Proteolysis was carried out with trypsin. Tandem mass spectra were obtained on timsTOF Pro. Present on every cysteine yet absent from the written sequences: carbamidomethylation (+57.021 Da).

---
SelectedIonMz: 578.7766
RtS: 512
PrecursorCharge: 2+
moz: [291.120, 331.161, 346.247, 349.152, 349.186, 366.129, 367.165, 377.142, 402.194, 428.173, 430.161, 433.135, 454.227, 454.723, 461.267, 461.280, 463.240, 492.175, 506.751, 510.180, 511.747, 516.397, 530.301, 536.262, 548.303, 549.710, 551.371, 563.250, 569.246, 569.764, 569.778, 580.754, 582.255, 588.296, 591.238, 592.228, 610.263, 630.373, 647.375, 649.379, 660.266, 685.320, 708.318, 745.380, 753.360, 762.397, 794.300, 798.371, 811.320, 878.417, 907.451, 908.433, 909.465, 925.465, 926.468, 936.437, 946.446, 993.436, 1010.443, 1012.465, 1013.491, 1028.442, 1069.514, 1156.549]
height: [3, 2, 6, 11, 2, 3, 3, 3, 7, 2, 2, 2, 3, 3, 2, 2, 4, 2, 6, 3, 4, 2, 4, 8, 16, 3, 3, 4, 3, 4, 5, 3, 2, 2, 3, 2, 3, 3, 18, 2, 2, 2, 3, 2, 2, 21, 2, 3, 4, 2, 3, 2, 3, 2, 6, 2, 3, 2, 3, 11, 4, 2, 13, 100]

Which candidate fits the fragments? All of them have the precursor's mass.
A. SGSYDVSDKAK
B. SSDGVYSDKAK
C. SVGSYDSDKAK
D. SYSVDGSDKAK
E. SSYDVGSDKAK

Answer: A
The b and y ions that match come to 12 for A, 6 for B, 7 for C, 6 for D and 6 for E.

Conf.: secure, 99%
Assigned peaks:
331.161,int SDK
346.247,y3
366.129,int SYD
377.142,b4-H2O
454.227,y8-H2O(2+)
454.723,y8-NH3(2+)
461.267,y4
463.240,y8(2+)
492.175,b5-H2O
506.751,y9(2+)
510.180,b5
530.301,y5-H2O
548.303,y5
569.778,p-H2O(2+)
591.238,b6-H2O
647.375,y6
745.380,y7-NH3
762.397,y7
811.320,b8
907.451,y8-H2O
908.433,y8-NH3
925.465,y8
1010.443,b10
1069.514,y10
1156.549,p